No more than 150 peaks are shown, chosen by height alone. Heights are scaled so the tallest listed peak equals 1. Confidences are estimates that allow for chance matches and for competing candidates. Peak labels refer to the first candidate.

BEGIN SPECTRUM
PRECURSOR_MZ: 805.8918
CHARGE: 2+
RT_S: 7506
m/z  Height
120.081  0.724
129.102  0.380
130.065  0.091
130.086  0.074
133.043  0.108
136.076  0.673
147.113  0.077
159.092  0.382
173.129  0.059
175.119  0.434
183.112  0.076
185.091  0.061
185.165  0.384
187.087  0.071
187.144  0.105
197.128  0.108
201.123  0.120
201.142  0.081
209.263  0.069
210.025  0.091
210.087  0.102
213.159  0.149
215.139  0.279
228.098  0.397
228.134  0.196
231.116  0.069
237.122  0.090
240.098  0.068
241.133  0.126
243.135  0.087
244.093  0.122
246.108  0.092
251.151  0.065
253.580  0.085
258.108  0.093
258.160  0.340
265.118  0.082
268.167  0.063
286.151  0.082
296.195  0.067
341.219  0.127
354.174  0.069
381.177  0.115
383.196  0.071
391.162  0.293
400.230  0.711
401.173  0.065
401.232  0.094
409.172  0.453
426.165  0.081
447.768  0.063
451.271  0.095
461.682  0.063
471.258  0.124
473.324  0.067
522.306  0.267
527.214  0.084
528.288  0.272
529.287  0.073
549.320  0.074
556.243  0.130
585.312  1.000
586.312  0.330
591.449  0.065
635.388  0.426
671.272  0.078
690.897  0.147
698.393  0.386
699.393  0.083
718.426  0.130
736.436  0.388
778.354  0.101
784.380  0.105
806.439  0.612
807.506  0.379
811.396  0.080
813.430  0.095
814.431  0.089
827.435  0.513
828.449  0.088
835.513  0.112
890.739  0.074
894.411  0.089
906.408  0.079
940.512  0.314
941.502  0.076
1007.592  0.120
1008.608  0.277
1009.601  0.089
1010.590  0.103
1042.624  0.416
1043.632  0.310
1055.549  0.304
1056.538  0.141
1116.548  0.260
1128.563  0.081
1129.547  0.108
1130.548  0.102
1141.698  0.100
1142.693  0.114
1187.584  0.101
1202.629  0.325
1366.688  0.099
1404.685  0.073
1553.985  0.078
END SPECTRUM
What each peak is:
* 120.08 = imm(F)
* 136.08 = imm(Y)
* 175.12 = y1
* 215.14 = IE-CO internal
* 228.10 = b2-H2O
* 228.13 = IGG internal
* 237.12 = TY-CO internal
* 243.14 = IE internal
* 246.11 = b2
* 265.12 = TY internal
* 286.15 = y3-NH3
* 381.18 = a3
* 391.16 = b3-H2O
* 400.23 = y4
* 401.23 = y4 isotope
* 409.17 = b3
* 426.17 = YFD internal
* 527.21 = TYFD internal
* 528.29 = y6
* 529.29 = y6 isotope
* 556.24 = b4
* 585.31 = y7
* 586.31 = y7 isotope
* 671.27 = b5
* 698.39 = y8
* 699.39 = y8 isotope
* 827.44 = y9
* 940.51 = y10
* 1055.55 = y11
* 1202.63 = y12
Putative peptide: [Carbamyl]-TTYFDIEIGGAPAGR (prob. 0.90)
Formula: C71H107N19O24
Precursor mass error: -2.8 ppm
Intensity explained: 46%
Bonds covered: 10 of 14
Taxon: Nematostella vectensis
Precursor neutral mass: 1609.769 Da

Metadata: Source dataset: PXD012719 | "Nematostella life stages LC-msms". Species sampled: Nematostella vectensis. The protein sample was treated with trypsin for digestion. The measurements used Q Exactive as the mass spectrometer and HCD for fragmentation.